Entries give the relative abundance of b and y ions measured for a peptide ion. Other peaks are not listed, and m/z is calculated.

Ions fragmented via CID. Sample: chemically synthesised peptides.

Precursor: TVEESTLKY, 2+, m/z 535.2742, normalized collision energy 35
888.467 ... 32 <b8+>
869.425 ... 100 <y7+>
760.372 ... 27 <b7+>
740.383 ... 14 <y6+>
647.288 ... 3 <b6+>
611.340 ... 10 <y5+>
546.241 ... 2 <b5+>
524.308 ... 5 <y4+>
484.750 ... 2 <y8++>
459.209 ... 5 <b4+>
444.737 ... 35 <b8++>
435.216 ... 5 <y7++>
423.260 ... 6 <y3+>
330.166 ... 5 <b3+>
310.176 ... 11 <y2+>
201.123 ... 23 <b2+>
182.081 ... 21 <y1+>

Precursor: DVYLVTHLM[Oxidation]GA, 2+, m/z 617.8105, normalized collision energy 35
1088.544 ... 60 <b9+>
1020.518 ... 25 <y9+>
941.509 ... 37 <b8+>
857.455 ... 25 <y8+>
828.425 ... 18 <b7+>
744.371 ... 42 <y7+>
691.366 ... 14 <b6+>
645.302 ... 49 <y6+>
590.318 ... 37 <b5+>
573.287 ... 56 <b10++>
544.255 ... 100 <y5+>
510.763 ... 71 <y9++>
491.250 ... 26 <b4+>
471.258 ... 5 <b8++>
429.231 ... 3 <y8++>
414.716 ... 2 <b7++>
407.196 ... 12 <y4+>
378.166 ... 22 <b3+>
372.689 ... 1 <y7++>
294.112 ... 14 <y3+>
215.103 ... 8 <b2+>

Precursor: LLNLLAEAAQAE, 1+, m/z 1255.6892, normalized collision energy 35
1108.636 ... 100 <b11+>
1037.599 ... 35 <b10+>
909.540 ... 35 <b9+>
838.503 ... 16 <b8+>
767.466 ... 5 <b7+>
689.310 ... 2 <y7+>
638.424 ... 2 <b6+>
618.273 ... 1 <y6+>
567.386 ... 2 <b5+>

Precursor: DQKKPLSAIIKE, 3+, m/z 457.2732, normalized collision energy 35
1094.657 ... 10 <b10+>
981.573 ... 10 <b9+>
870.529 ... 15 <y8+>
710.420 ... 10 <b6+>
660.393 ... 40 <y6+>
627.893 ... 15 <y11++>
611.880 ... 55 <b11++>
573.361 ... 30 <y5+>
563.863 ... 100 <y10++>
547.832 ... 35 <b10++>
502.324 ... 30 <y4+>
500.283 ... 40 <b4+>
491.290 ... 35 <b9++>
435.768 ... 40 <y8++>
434.748 ... 35 <b8++>
399.229 ... 10 <b7++>
389.239 ... 30 <y3+>
387.242 ... 5 <y7++>
372.188 ... 5 <b3+>
355.713 ... 20 <b6++>
276.155 ... 30 <y2+>
251.665 ... 5 <y4++>
244.093 ... 30 <b2+>
148.060 ... 30 <y1+>

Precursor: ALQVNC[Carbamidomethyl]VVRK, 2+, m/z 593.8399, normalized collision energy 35
1040.567 ... 22 <b9+>
1002.551 ... 26 <y8+>
884.466 ... 6 <b8+>
874.493 ... 72 <y7+>
785.397 ... 10 <b7+>
775.424 ... 88 <y6+>
686.329 ... 4 <b6+>
661.381 ... 28 <y5+>
558.321 ... 24 <y9++>
526.298 ... 4 <b5+>
520.787 ... 64 <b9++>
501.351 ... 100 <y4+>
437.750 ... 8 <y7++>
412.255 ... 12 <b4+>
402.282 ... 32 <y3+>
388.216 ... 4 <y6++>
313.187 ... 32 <b3+>
303.214 ... 26 <y2+>
185.128 ... 10 <b2+>

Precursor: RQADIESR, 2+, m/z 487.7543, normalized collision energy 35
818.400 ... 9 <y7+>
800.390 ... 8 <b7+>
713.358 ... 89 <b6+>
690.342 ... 6 <y6+>
619.305 ... 3 <y5+>
584.315 ... 9 <b5+>
504.278 ... 44 <y4+>
471.231 ... 100 <b4+>
409.704 ... 43 <y7++>
400.698 ... 7 <b7++>
391.194 ... 2 <y3+>
357.182 ... 5 <b6++>
356.204 ... 6 <b3+>
285.167 ... 2 <b2+>
262.151 ... 85 <y2+>
175.119 ... 31 <y1+>

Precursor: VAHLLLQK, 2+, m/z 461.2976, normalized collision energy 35
822.520 ... 1 <y7+>
775.482 ... 5 <b7+>
751.482 ... 8 <y6+>
647.424 ... 5 <b6+>
614.424 ... 17 <y5+>
534.340 ... 5 <b5+>
501.340 ... 10 <y4+>
421.256 ... 5 <b4+>
411.763 ... 19 <y7++>
388.255 ... 5 <y3+>
376.245 ... 100 <y6++>
308.172 ... 9 <b3+>
275.171 ... 1 <y2+>
251.173 ... 2 <y4++>
171.113 ... 2 <b2+>
147.113 ... 2 <y1+>

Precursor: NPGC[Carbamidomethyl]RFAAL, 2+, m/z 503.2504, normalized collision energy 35
891.451 ... 1 <y8+>
874.399 ... 9 <b8+>
803.362 ... 12 <b7+>
794.398 ... 11 <y7+>
737.376 ... 7 <y6+>
732.325 ... 3 <b6+>
585.256 ... 3 <b5+>
577.346 ... 4 <y5+>
446.229 ... 66 <y8++>
437.703 ... 100 <b8++>
429.155 ... 18 <b4+>
421.245 ... 4 <y4+>
402.185 ... 16 <b7++>
397.703 ... 11 <y7++>
366.666 ... 1 <b6++>
269.124 ... 2 <b3+>
212.103 ... 5 <b2+>
203.139 ... 10 <y2+>

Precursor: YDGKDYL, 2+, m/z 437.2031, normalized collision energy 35
742.304 ... 24 <b6+>
710.336 ... 26 <y6+>
595.309 ... 100 <y5+>
579.241 ... 5 <b5+>
538.287 ... 2 <y4+>
464.214 ... 2 <b4+>
410.192 ... 2 <y3+>
371.656 ... 6 <b6++>
336.119 ... 2 <b3+>
295.165 ... 5 <y2+>
279.098 ... 51 <b2+>
232.611 ... 19 <b4++>
132.102 ... 5 <y1+>

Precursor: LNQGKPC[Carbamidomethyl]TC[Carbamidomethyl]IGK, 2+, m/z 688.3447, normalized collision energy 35
1229.577 ... 2 <b11+>
1172.555 ... 8 <b10+>
1148.555 ... 2 <y10+>
1059.471 ... 3 <b9+>
1020.497 ... 17 <y9+>
963.475 ... 5 <y8+>
899.440 ... 2 <b8+>
835.380 ... 100 <y7+>
798.393 ... 1 <b7+>
638.362 ... 3 <b6+>
631.803 ... 13 <y11++>
615.292 ... 1 <b11++>
578.297 ... 4 <y5+>
574.781 ... 8 <y10++>
541.309 ... 9 <b5+>
482.241 ... 2 <y8++>
477.249 ... 2 <y4+>
413.214 ... 5 <b4+>
356.193 ... 5 <b3+>
317.218 ... 2 <y3+>
228.134 ... 3 <b2+>
204.134 ... 2 <y2+>

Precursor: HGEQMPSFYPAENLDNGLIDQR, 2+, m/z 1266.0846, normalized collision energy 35
1948.940 ... 55 <y17+>
1851.887 ... 4 <y16+>
1830.775 ... 3 <b16+>
1764.855 ... 6 <y15+>
1716.732 ... 51 <b15+>
1617.787 ... 35 <y14+>
1601.705 ... 8 <b14+>
1488.621 ... 4 <b13+>
1454.723 ... 100 <y13+>
1374.578 ... 14 <b12+>
1357.671 ... 7 <y12+>
1286.634 ... 5 <y11+>
1245.536 ... 8 <b11+>
1197.555 ... 16 <y21++>
1174.499 ... 3 <b10+>
1169.044 ... 4 <y20++>
1157.591 ... 25 <y10+>
1104.523 ... 6 <y19++>
1077.446 ... 68 <b9+>
1043.548 ... 9 <y9+>
1040.494 ... 2 <y18++>
974.974 ... 7 <y17++>
930.464 ... 15 <y8+>
914.383 ... 18 <b8+>
882.931 ... 2 <y15++>
815.437 ... 65 <y7+>
809.397 ... 2 <y14++>
767.314 ... 3 <b7+>
701.394 ... 13 <y6+>
644.373 ... 2 <y5+>
583.229 ... 26 <b5+>
531.289 ... 4 <y4+>
452.189 ... 5 <b4+>
418.204 ... 3 <y3+>

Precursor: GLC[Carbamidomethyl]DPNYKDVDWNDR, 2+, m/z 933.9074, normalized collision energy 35
1692.696 ... 11 <b14+>
1536.671 ... 5 <y12+>
1463.626 ... 1 <b12+>
1421.644 ... 34 <y11+>
1324.592 ... 4 <y10+>
1277.547 ... 48 <b11+>
1210.549 ... 14 <y9+>
1162.520 ... 11 <b10+>
1063.451 ... 15 <b9+>
1047.485 ... 26 <y8+>
948.424 ... 2 <b8+>
919.390 ... 39 <y7+>
905.397 ... 4 <y14++>
848.855 ... 26 <y13++>
820.329 ... 16 <b7+>
804.363 ... 34 <y6+>
768.839 ... 5 <y12++>
711.326 ... 100 <y11++>
705.295 ... 24 <y5+>
662.799 ... 6 <y10++>
657.266 ... 2 <b6+>
605.778 ... 2 <y9++>
590.268 ... 81 <y4+>
446.170 ... 6 <b4+>
404.189 ... 5 <y3+>
331.143 ... 1 <b3+>

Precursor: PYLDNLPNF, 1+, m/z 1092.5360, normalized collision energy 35
927.457 ... 10 <b8+>
832.420 ... 5 <y7+>
813.414 ... 4 <b7+>
716.361 ... 100 <b6+>
604.309 ... 3 <y5+>
603.277 ... 12 <b5+>
490.266 ... 4 <y4+>
489.234 ... 25 <b4+>
377.182 ... 10 <y3+>
374.207 ... 4 <b3+>